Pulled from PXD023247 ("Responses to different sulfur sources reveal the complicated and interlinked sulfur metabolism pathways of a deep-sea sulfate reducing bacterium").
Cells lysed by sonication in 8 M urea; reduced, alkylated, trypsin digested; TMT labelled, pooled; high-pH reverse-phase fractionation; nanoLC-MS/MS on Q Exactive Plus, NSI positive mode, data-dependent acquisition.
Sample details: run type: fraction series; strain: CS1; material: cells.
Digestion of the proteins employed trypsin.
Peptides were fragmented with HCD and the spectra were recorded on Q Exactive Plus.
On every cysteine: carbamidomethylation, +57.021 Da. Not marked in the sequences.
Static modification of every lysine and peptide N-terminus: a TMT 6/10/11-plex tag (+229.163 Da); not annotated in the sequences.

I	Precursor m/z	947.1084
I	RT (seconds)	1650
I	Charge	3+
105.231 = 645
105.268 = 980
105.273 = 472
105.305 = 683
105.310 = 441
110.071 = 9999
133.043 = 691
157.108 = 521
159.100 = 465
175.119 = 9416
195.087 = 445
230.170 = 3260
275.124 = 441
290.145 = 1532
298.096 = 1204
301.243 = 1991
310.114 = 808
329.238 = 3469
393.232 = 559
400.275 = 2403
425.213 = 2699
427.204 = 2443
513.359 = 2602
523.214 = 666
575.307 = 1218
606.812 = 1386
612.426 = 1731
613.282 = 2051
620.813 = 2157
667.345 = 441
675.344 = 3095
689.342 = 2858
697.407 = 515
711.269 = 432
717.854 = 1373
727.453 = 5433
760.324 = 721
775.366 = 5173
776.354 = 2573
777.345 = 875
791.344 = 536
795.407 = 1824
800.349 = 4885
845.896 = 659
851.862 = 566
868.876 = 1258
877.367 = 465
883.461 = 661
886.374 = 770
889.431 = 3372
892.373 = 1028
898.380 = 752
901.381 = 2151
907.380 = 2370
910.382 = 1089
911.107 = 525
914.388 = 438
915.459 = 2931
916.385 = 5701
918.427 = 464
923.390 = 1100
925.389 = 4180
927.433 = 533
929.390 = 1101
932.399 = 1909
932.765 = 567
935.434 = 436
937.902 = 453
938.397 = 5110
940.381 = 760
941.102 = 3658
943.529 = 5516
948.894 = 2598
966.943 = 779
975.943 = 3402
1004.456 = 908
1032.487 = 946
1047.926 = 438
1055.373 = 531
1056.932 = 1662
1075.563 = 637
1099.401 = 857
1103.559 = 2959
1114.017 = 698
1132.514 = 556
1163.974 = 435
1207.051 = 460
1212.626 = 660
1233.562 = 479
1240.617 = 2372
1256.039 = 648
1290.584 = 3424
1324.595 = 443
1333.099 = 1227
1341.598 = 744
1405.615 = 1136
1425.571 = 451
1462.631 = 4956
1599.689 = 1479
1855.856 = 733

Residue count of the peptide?
It contains 22 residues.

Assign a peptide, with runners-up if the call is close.
VAIVDTDCHHGDGTQDIYWHDR [high, 99%]

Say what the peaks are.
110.071 (imm. H), 133.043 (imm. C(cam)), 157.108 (y1-H2O), 175.119 (y1), 195.087 (int HG), 230.170 (intact tag), 275.124 (int HH), 290.145 (y2), 298.096 (int CH), 301.243 (a1), 310.114 (int HGD), 329.238 (b1), 400.275 (b2), 427.204 (y3), 513.359 (b3), 612.426 (b4), 613.282 (y4), 620.813 (b9++), 689.342 (b10++), 717.854 (b11++), 727.453 (b5), 775.366 (b12++), 776.354 (y5), 791.344 (y13-H2O++), 800.349 (y13++), 868.876 (y14++), 889.431 (y6), 918.427 (b15++), 940.381 (y15-NH3++), 941.102 (parent-H2O+++), 943.529 (b7), 948.894 (y15++), 966.943 (b16-H2O++), 975.943 (b16++), 1004.456 (y7), 1032.487 (b17++), 1047.926 (y17-H2O++), 1056.932 (y17++), 1075.563 (a8), 1103.559 (b8), 1114.017 (b18++), 1132.514 (y8), 1163.974 (y19++), 1207.051 (b19++), 1212.626 (a9), 1233.562 (y9), 1240.617 (b9), 1256.039 (y21++), 1290.584 (y10), 1324.595 (b21-NH3++), 1333.099 (b21++), 1405.615 (y11), 1462.631 (y12), 1599.689 (y13)

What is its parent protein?
Histone deacetylase (DQK91_07335, A0A6P1ZJ03), residues 145 to 166.

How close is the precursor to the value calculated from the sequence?
Computed m/z 947.1067, giving +1.8 ppm error.

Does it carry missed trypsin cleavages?
Missed sites: 0.

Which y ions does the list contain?
y1, y2, y3, y4, y5, y6, y7, y8, y9, y10, y11, y12, y13, y14, y15, y17, y19 and y21.